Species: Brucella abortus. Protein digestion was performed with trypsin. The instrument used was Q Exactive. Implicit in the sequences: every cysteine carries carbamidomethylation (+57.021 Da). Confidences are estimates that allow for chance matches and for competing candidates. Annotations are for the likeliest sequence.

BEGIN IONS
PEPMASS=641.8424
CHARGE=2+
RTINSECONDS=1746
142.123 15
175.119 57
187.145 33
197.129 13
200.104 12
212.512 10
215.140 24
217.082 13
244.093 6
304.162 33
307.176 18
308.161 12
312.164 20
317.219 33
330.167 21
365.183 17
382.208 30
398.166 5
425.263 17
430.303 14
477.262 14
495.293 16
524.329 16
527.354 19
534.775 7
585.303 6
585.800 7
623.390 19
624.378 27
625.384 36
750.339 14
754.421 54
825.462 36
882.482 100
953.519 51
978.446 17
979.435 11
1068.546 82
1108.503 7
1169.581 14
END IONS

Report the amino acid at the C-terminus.
R, that is, arginine.

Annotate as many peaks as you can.
175.119 is y1, 187.145 is a2, 197.129 is b2-H2O, 200.104 is internal-AGA, 215.140 is b2, 217.082 is internal-TD, 244.093 is internal-DAG, 330.167 is b3, 425.263 is y3, 477.262 is y9^2+, 524.329 is y4, 534.775 is y10^2+, 585.303 is y11^2+, 585.800 is y11^2+ iso1, 625.384 is y5, 754.421 is y6, 825.462 is y7, 882.482 is y8, 953.519 is y9, 1068.546 is y10, 1169.581 is y11

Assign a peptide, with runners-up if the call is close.
LTDAGAETVIHR, probability 0.99

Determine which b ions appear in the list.
b2 and b3.